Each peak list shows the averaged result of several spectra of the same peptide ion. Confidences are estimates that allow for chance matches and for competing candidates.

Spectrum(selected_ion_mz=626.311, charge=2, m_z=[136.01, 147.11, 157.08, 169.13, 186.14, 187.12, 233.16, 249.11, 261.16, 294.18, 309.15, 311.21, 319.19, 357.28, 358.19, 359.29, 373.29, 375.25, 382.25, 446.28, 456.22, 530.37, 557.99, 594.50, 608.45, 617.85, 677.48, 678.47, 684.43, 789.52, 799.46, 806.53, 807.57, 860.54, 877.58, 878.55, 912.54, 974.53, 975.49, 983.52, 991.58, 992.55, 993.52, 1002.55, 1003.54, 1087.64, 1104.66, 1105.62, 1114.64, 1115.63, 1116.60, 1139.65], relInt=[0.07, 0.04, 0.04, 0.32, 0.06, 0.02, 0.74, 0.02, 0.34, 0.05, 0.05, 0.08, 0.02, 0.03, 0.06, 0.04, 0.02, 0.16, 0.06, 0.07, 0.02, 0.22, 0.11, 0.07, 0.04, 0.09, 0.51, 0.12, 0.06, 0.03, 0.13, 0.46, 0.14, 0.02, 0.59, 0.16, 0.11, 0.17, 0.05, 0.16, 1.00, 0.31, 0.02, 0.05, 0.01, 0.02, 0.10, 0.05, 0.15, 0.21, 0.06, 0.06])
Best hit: M(+15.99)LNAEFNGIAR
Est. probability: 99%
Other possibilities: none found
Chemical formula: C53H86N16O17S
Theoretical neutral mass: 1250.6078 Da
Order not fixed by the main ion series: N7-G8, I9-R11
Peaks accounted for: a2 at 233.16, b2 at 261.16, b3-H2O at 357.28, b3-NH3 at 358.19, y3 at 359.29, b3 at 375.25, b4 at 446.28, y5 at 530.37, y6 at 677.48, y6 M+1 at 678.47, y7-NH3 at 789.52, y7 at 806.53, y7 M+1 at 807.57, y8-NH3 at 860.54, y8 at 877.58, y8 M+1 at 878.55, y9-NH3 at 974.53, y9-NH3 M+1 at 975.49, y9 at 991.58, y9 M+1 at 992.55, y10-NH3 at 1087.64, y10 at 1104.66, y10 M+1 at 1105.62

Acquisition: Organism: Zea mays. Peptide fragmentation: HCD. Expect fragment mass errors of up to 0.5 m/z.